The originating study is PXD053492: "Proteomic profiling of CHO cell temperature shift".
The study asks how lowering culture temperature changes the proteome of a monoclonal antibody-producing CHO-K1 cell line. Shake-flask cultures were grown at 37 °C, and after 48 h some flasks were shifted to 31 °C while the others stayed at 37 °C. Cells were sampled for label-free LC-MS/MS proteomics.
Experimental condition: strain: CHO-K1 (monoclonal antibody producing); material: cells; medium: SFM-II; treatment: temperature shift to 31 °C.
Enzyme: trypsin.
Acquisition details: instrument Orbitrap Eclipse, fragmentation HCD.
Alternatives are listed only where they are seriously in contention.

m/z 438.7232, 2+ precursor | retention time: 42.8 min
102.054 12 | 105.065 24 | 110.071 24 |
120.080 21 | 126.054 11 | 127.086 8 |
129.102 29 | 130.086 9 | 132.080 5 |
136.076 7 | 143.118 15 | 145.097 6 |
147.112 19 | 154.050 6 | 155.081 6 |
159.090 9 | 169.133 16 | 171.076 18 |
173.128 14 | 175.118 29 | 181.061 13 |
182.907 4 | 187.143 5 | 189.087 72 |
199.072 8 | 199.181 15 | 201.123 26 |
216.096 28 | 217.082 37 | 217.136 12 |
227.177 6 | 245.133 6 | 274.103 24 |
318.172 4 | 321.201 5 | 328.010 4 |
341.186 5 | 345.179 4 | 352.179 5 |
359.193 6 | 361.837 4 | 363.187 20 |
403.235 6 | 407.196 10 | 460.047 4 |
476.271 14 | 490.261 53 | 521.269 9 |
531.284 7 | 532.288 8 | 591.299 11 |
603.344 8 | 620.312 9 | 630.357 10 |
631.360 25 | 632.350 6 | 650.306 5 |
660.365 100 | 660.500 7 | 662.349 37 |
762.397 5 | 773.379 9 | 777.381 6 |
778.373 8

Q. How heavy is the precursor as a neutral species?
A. 875.432 Da = 2 × (m/z − 1.00728).

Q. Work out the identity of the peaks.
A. 175.118 = y1; 403.235 = y3; 490.261 = y4; 603.344 = y5; 660.365 = y6; 217.082 = b2; 274.103 = b3; 199.072 = b2-H2O; 189.087 = a2; 102.054 = Imm-E

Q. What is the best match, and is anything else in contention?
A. SEGISLDR 0.98

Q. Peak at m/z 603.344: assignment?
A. m/z 603.344 corresponds to y5, i.e. the last 5 residues (ISLDR), charge 1+.

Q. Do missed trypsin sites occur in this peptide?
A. None.